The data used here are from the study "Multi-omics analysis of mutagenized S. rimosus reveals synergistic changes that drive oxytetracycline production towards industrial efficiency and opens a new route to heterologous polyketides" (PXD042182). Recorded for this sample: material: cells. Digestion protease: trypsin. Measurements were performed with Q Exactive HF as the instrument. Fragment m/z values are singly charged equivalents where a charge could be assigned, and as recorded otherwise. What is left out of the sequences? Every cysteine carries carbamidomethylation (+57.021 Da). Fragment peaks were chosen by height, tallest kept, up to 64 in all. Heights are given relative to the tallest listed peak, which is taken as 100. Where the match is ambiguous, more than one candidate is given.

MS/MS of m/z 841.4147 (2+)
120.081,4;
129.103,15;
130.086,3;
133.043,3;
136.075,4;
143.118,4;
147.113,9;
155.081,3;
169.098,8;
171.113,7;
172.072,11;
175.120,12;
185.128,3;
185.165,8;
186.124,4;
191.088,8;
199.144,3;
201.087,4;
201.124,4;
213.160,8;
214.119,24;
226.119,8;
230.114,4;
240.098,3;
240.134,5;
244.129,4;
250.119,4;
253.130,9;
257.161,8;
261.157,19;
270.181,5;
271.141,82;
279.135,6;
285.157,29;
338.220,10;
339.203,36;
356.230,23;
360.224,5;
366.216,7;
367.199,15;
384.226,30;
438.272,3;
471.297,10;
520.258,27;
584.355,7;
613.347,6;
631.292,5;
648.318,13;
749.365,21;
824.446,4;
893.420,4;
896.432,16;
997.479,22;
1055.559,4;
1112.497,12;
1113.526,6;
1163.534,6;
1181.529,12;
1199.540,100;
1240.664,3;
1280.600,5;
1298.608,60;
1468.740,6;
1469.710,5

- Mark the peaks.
  120.081 (imm(F)), 129.103 (y1-H2O), 130.086 (y1-NH3), 133.043 (imm(C(cam))), 143.118 (int GL-CO), 147.113 (y1), 171.113 (int GL), 172.072 (int NG), 185.165 (int LV-CO), 186.124 (a2), 213.160 (int LV), 214.119 (b2), 230.114 (int TQ), 244.129 (y2-NH3), 253.130 (b3-H2O), 261.157 (y2), 270.181 (int GLV), 271.141 (b3), 285.157 (int NGL), 356.230 (a4), 360.224 (y3), 366.216 (b4-H2O), 367.199 (b4-NH3), 384.226 (b4), 520.258 (y4), 631.292 (y5-NH3), 648.318 (y5), 749.365 (y6), 896.432 (y7), 997.479 (y8), 1112.497 (y9), 1181.529 (y10-H2O), 1199.540 (y10), 1280.600 (y11-H2O), 1298.608 (y11)

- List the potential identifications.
  VNGLVSDTFTQCVNK (firm, 99%)

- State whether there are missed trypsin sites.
  Count: 0.